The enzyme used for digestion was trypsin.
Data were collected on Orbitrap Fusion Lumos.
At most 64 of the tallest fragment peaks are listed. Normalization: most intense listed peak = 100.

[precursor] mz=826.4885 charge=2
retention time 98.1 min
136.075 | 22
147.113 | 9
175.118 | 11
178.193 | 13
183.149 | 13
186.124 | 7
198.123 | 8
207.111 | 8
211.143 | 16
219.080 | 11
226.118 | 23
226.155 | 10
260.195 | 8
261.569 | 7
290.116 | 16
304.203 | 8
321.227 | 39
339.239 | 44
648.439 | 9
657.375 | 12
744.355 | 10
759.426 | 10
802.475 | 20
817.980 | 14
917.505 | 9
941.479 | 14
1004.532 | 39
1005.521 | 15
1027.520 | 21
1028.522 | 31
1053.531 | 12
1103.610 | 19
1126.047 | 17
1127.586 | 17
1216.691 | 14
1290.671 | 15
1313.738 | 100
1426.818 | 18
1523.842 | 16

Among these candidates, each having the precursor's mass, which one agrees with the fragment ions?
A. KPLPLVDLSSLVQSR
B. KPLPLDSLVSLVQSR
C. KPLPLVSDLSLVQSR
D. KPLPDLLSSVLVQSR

C; KPLPLVSDLSLVQSR. Matched fragment ions of the b and y series: 10 for A, 8 for B, 12 for C and 7 for D.

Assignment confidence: confident
Identified fragments:
y1	175.118
internal-PL-CO	183.149
internal-PL	211.143
b2	226.155
b3-H2O	321.227
b3	339.239
b6	648.439
y12++	657.375
y7	802.475
prec-NH3++	817.980
y8	917.505
y9	1004.532
y10	1103.610
y11	1216.691
y12	1313.738
y13	1426.818